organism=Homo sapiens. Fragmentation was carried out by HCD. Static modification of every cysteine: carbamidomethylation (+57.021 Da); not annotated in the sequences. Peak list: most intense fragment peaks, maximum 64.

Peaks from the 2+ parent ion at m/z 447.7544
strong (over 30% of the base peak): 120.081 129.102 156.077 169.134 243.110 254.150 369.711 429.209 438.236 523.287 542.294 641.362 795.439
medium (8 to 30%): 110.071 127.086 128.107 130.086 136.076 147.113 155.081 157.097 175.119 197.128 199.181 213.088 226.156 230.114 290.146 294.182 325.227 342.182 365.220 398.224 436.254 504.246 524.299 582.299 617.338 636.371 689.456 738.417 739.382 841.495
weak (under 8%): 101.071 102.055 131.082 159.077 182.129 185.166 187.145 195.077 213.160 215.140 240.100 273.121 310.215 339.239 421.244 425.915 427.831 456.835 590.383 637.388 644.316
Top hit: VGPVLSVSH
Confidence: 0.99
Modifications: none
Elemental formula: C40H67N11O12
Precursor error: -3.1 ppm
Matched intensity: 57%
Bonds covered: 8 of 8
Protein: Uridine phosphorylase 1 (UPP1, Q16831)
Residues: 100-108
Neutral mass: 893.494 Da
Residues whose order the peaks leave open: none
What each peak is: 110.07 -> Imm-H | 127.09 -> int. GP-CO | 129.10 -> a2 | 155.08 -> int. GP | 156.08 -> y1 | 157.10 -> b2 | 169.13 -> int. PV-CO | 185.17 -> int. VL-CO | 197.13 -> int. PV | 213.16 -> int. VL | 226.16 -> a3 | 243.11 -> y2 | 254.15 -> b3 | 310.22 -> int. PVL | 342.18 -> y3 | 369.71 -> y7²⁺ | 398.22 -> y8²⁺ | 429.21 -> y4 | 542.29 -> y5 | 641.36 -> y6 | 738.42 -> y7 | 795.44 -> y8